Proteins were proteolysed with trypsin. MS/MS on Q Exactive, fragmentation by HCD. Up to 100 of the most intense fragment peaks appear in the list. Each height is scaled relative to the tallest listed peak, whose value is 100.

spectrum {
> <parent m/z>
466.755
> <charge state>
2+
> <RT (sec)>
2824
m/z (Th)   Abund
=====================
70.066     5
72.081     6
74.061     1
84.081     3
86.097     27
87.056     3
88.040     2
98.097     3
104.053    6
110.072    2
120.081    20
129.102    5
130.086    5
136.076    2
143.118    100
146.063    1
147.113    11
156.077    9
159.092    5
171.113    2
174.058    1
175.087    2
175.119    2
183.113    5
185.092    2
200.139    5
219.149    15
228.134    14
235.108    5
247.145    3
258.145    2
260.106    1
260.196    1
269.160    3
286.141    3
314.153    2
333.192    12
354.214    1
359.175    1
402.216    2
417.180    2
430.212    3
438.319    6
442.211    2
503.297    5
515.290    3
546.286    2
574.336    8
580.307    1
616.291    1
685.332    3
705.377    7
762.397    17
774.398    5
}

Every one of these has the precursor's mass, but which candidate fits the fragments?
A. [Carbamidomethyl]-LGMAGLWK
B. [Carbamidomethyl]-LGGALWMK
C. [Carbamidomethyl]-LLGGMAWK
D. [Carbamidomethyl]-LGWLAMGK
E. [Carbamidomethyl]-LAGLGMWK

A: [Carbamidomethyl]-LGMAGLWK.

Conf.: highly likely, 85%
Ion assignments: 84.081 = immonium K-NH3 | 86.097 = immonium L/I | 104.053 = immonium M | 129.102 = y1-H2O | 130.086 = y1-NH3 | 143.118 = a1 | 147.113 = y1 | 159.092 = immonium W | 171.113 = b1 | 200.139 = a2 | 228.134 = b2 | 260.106 = int(GMA) | 333.192 = y2 | 359.175 = b3 | 402.216 = a4 | 430.212 = b4 | 503.297 = y4 | 574.336 = y5 | 705.377 = y6 | 762.397 = y7